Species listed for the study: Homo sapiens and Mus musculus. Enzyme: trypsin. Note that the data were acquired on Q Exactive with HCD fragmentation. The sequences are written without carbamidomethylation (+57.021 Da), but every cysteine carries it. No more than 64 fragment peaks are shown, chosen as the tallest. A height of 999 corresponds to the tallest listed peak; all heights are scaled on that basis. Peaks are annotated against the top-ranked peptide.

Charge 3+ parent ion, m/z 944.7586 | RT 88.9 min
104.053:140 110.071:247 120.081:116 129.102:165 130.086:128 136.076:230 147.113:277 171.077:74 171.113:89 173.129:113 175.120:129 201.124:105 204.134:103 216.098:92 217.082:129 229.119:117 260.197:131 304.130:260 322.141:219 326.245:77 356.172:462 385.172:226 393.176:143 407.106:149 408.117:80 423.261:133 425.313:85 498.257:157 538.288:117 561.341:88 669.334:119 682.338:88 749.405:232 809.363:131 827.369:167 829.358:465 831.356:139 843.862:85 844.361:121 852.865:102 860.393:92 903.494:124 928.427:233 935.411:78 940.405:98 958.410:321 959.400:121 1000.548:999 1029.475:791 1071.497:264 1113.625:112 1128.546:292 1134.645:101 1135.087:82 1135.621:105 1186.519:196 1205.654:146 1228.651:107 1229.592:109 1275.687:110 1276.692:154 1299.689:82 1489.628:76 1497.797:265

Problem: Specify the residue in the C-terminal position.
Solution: K = lysine.

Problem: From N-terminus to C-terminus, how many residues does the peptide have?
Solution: The peptide is 25 residues long.

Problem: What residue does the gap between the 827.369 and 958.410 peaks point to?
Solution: Observed difference: 131.041. Matching residue: methionine (M). Residue mass: 131.040.

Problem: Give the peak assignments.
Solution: 104.053 is Imm-M, 110.071 is Imm-H, 120.081 is Imm-F, 129.102 is y1-H2O, 130.086 is y1-NH3, 136.076 is Imm-Y, 147.113 is y1, 173.129 is int TV-CO, 201.124 is int TV, 216.098 is int NT, 217.082 is int DT, 229.119 is int ID, 260.197 is y2, 356.172 is b3, 407.106 is int CMD, 423.261 is y3, 538.288 is y4, 669.334 is y5, 809.363 is b8-H2O, 827.369 is b8, 829.358 is y6, 843.862 is b16-H2O(2+), 844.361 is b16-H2O(2+) M+1, 852.865 is b16(2+), 928.427 is y7, 940.405 is b9-H2O, 958.410 is b9, 1029.475 is y8, 1071.497 is b10, 1128.546 is y9, 1186.519 is b11, 1229.592 is y10, 1489.628 is b14

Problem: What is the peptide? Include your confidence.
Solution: FAHPADSTMIDTSDNTVTVCMDYIK [almost certain]

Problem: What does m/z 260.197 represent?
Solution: Peak at m/z 260.197, assigned y2: the last 2 residues (IK), charge 1+.

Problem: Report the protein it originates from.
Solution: Muscleblind-like protein 2 (MBNL2, Q5VZF2, Homo sapiens), residues 199 to 223.